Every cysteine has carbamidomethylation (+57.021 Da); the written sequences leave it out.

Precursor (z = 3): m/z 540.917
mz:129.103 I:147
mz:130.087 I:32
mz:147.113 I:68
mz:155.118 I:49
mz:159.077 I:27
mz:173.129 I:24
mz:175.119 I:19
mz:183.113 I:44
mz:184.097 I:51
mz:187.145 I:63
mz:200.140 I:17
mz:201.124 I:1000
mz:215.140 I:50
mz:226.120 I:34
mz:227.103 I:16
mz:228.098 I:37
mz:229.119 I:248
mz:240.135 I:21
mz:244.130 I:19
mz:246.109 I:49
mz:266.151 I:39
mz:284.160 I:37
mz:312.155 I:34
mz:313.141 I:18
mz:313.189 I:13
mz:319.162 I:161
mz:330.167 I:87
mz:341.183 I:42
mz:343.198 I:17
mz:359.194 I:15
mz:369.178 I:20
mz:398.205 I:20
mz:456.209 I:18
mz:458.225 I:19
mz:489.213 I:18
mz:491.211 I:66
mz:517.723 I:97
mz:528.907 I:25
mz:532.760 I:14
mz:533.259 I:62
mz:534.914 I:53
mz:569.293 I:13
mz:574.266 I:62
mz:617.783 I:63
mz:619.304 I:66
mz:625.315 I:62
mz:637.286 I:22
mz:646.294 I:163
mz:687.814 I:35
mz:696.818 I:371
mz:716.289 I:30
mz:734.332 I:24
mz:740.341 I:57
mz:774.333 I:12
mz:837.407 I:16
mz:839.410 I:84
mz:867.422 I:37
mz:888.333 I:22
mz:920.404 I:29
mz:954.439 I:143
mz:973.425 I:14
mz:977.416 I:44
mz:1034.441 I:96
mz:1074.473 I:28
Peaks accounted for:
y1 +K: 147.11
y3 +GD: 319.16
y5 +GD: 491.21
y5++: 246.11
y6 +K: 619.30
y7 +D: 734.33
y9 +GE: 920.40
y10 +G: 977.42
y10++: 489.21
y11 +G: 1034.44
y11++: 517.72
y12++ +L: 574.27
y13++ +S: 617.78
y14++ +G: 646.29
y15++ +T: 696.82
b2 +N[Deamidated]L: 229.12
b3 +T: 330.17
y1-H2O: 129.10
y1-NH3: 130.09
y2-H2O: 244.13
y14-H2O++: 637.29
y15-H2O++: 687.81
b3-H2O: 312.16
b3-NH3: 313.14
b4-H2O: 369.18
b5-H2O: 456.21
b6-H2O: 569.29
a2: 201.12
prec-H2O+++: 534.91
TG internal: 159.08
LT-CO internal: 187.15
LT internal: 215.14
LTGS internal: 359.19
Best hit: N[Deamidated]LTGSLGGGEDKGDGDK (confident)
PTMs: deamidation on N1
Formula: C64H105N19O30
Bond coverage: 12 of 16
Source protein: Complexin-3 (CPLX3, Q8WVH0)
Protein positions: 15-31
Species: Homo sapiens
Neutral mass: 1619.729 Da
Residues the ladder does not order: N1-L2, G9-E10, G13-D14, G15-D16

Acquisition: Sample: Homo sapiens. Digestion: trypsin. Ion dissociation was performed by HCD.